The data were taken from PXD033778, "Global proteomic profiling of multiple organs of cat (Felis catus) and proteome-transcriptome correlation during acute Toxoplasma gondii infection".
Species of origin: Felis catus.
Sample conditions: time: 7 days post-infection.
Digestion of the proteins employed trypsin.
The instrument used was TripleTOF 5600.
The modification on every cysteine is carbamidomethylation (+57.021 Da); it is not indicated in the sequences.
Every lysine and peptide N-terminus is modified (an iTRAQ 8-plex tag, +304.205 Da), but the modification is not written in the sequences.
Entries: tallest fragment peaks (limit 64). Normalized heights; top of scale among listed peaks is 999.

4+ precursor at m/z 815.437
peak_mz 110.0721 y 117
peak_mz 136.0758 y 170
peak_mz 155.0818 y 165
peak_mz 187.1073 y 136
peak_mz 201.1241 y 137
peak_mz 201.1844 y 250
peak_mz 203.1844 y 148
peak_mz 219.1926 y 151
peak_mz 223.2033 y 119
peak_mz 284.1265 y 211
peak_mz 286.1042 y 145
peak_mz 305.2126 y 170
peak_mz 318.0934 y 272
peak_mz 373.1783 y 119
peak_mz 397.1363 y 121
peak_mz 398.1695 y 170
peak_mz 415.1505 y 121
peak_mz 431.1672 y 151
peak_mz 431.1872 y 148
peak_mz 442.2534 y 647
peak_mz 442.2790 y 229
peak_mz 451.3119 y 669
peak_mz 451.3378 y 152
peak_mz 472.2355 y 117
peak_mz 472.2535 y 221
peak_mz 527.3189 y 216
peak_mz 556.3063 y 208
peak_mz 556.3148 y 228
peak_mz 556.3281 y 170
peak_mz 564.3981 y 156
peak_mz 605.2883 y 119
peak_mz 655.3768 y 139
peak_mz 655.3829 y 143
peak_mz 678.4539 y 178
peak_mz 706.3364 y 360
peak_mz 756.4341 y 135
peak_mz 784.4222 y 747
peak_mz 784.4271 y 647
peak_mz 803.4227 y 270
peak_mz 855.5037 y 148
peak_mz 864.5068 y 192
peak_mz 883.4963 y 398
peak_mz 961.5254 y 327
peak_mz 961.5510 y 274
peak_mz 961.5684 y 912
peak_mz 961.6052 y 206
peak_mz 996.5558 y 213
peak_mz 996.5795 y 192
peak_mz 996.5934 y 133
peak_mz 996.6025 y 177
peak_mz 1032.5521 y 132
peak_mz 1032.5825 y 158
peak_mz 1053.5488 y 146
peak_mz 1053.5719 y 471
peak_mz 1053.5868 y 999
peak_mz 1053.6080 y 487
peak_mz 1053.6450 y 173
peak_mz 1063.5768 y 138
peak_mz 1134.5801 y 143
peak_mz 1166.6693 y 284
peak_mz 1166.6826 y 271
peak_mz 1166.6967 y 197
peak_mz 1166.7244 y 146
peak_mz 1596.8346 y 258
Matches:
* HNVEVLGILSDDVETDSVAPGENLK, high, 99%
Mods: only the fixed ones
Formula: C127[13C]14H232N36[15N]2O49
Calculated mass: 3257.7241 Da
Matched intensity: 44%
Bond coverage: 15 of 24
Source protein: Tr-type G domain-containing protein (GSPT1, A0ABI7W9G8)
Location: 480-504
Matched peaks:
mz,ion
451.3119,y1
564.3981,y2
678.4539,y3
864.5068,y5
961.5684,y6
1032.5825,y7
442.2790,b1
556.3148,b2
655.3829,b3
784.4271,b4
883.4963,b5
442.2534,b5++
996.5795,b6
1053.6080,b7
1166.6826,b8
1596.8346,b12
756.4341,a4
855.5037,a5
284.1265,int(PGE)
318.0934,int(SDD)
398.1695,int(PGEN)
110.0721,immonium H
305.2126,cleaved tag